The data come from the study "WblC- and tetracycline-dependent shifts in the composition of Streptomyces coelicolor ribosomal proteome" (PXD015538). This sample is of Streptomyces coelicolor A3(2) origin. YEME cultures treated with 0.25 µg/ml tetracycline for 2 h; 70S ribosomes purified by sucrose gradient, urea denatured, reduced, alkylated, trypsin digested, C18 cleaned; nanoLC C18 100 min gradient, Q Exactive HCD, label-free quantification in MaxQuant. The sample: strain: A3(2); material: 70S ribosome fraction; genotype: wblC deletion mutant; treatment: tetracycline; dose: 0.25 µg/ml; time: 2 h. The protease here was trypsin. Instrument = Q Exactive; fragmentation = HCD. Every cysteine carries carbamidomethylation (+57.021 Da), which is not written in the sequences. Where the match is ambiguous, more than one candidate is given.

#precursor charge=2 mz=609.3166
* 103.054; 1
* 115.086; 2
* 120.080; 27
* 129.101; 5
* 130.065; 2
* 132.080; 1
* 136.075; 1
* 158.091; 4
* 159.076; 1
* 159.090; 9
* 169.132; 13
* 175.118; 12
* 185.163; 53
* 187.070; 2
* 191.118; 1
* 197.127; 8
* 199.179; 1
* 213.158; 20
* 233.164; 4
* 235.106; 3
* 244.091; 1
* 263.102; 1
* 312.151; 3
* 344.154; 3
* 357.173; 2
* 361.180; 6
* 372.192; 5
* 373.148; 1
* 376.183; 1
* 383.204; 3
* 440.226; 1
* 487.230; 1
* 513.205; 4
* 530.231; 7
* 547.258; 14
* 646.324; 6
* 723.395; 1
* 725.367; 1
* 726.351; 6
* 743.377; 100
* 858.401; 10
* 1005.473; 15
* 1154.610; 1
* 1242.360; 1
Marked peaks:
120.080	imm F
158.091	y1-NH3
159.076	int. GE-CO
159.090	imm W
169.132	int. PV-CO
175.118	y1
185.163	a2
187.070	int. GE
197.127	int. PV
213.158	b2
235.106	int. FD-CO
263.102	int. FD
312.151	int. DPV
344.154	y3-NH3
361.180	y3
372.192	y6 2+
373.148	int. WGE
376.183	int. LFD
383.204	int. PVW
440.226	int. PVWG
530.231	y4-NH3
547.258	y4
646.324	y5
725.367	y6-H2O
726.351	y6-NH3
743.377	y6
858.401	y7
1005.473	y8
Best hit: VLFDPVWGER
Chance of being right: 0.99
PTMs: none
Elemental formula: C58H84N14O15
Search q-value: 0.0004
Measured neutral mass: 1216.619 Da